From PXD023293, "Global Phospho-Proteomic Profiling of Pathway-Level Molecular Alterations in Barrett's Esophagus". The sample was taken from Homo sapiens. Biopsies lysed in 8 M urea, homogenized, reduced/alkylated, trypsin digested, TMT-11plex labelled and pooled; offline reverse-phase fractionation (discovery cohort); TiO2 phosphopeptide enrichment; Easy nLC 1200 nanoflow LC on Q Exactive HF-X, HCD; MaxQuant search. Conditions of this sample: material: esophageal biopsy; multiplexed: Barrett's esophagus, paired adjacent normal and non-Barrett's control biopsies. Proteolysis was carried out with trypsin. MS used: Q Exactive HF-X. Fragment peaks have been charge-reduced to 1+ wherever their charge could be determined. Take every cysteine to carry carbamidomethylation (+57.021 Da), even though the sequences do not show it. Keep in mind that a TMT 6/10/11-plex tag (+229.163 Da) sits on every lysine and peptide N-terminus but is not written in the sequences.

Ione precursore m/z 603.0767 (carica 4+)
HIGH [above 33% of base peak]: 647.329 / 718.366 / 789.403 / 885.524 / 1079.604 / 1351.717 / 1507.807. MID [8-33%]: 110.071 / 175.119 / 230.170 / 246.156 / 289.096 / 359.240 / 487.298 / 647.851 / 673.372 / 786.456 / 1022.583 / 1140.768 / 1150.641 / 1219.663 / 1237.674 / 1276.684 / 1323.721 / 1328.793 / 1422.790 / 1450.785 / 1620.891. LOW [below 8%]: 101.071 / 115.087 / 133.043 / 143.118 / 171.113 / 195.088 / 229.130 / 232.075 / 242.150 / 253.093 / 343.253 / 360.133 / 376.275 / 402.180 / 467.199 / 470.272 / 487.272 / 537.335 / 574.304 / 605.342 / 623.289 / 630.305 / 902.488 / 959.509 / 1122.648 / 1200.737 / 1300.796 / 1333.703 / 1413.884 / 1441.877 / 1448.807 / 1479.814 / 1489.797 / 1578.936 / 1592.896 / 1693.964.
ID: AGESVLVHGASGGVGLAACQIAR, 99%
Elemental formula: C99[13C]4H174N31[15N]O32S
Monoisotopic mass: 2408.2797 Da
Precursor error: -0.8 ppm
Share of listed intensity explained: 90%
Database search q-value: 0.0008
Species: Homo sapiens
Precursor neutral mass: 2408.278 Da
Order not fixed by the main ion series: A1-E3
Explained peaks:
* 1351.72 = b13
* 1507.81 = b15
* 718.37 = y6
* 789.40 = y7
* 647.33 = y5
* 1079.60 = b9
* 885.52 = b7
* 110.07 = imm(H)
* 786.46 = b6
* 1022.58 = b8
* 1422.79 = a14
* 1150.64 = b10
* 1450.79 = b14
* 487.30 = y4
* 175.12 = y1
* 246.16 = y2
* 673.37 = b5
* 230.17 = intact tag
* 1237.67 = b11
* 1276.68 = b12-H2O
* 359.24 = y3
* 1323.72 = a13
* 1620.89 = b16
* 647.85 = b12++
* 289.10 = int CQ
* 1219.66 = b11-H2O
* 1333.70 = b13-H2O
* 133.04 = imm(C(cam))
* 143.12 = int GL-CO
* 1592.90 = a16
* 959.51 = y9
* 1122.65 = a10
* 232.08 = int AC
* 171.11 = int GL
* 360.13 = int ACQ
* 470.27 = y4-NH3
* 574.30 = b4
* 1489.80 = b15-H2O
* 195.09 = int HG
* 630.31 = y5-NH3
* 1479.81 = a15
* 242.15 = int QI
* 229.13 = y2-NH3
* 902.49 = y8
* 402.18 = int CQI
* 487.27 = b3
* 101.07 = imm(Q)